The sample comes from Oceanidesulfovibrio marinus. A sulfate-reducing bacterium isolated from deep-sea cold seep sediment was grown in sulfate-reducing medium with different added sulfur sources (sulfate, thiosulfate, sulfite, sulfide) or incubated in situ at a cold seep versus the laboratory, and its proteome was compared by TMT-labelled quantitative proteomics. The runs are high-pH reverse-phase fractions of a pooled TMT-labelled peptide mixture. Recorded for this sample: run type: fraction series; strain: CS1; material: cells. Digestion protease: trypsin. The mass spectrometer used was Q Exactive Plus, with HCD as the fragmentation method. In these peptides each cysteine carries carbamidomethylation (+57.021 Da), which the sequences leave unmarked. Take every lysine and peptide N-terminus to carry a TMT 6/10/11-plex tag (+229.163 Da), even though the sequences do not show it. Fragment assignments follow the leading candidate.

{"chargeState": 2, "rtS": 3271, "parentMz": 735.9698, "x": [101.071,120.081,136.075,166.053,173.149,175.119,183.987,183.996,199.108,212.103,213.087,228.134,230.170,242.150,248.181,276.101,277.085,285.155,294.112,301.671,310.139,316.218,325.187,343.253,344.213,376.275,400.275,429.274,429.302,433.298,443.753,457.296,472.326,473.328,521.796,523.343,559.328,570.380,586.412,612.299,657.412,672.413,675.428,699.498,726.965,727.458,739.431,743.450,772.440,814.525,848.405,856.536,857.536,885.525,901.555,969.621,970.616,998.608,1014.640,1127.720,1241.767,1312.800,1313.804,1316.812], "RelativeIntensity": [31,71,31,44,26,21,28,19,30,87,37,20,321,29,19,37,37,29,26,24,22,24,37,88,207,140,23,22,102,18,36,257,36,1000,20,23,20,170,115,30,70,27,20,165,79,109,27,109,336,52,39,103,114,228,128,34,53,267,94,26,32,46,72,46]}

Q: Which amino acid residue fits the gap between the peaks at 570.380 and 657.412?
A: The difference is 87.032, which corresponds to serine (S), residue mass 87.032.

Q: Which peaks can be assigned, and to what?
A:
230.17	intact tag
316.22	a1
344.21	b1
376.28	y1
429.30	a2
457.30	b2
473.33	y2
570.38	b3
586.41	y3
657.41	b4
699.50	y4
726.97	p-H2O^2
727.46	p-NH3^2
772.44	b5
814.53	y5
885.53	b6
901.56	y6
970.62	a7
998.61	b7
1014.64	y7
1127.72	y8

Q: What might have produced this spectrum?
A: {"NILSDLLPK": 0.99}

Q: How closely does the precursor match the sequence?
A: The theoretical m/z is 735.9684, which gives an error of +1.9 ppm.

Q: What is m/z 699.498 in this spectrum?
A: That's y4 at m/z 699.498, in other words the last 4 residues (LLPK), charge 1+.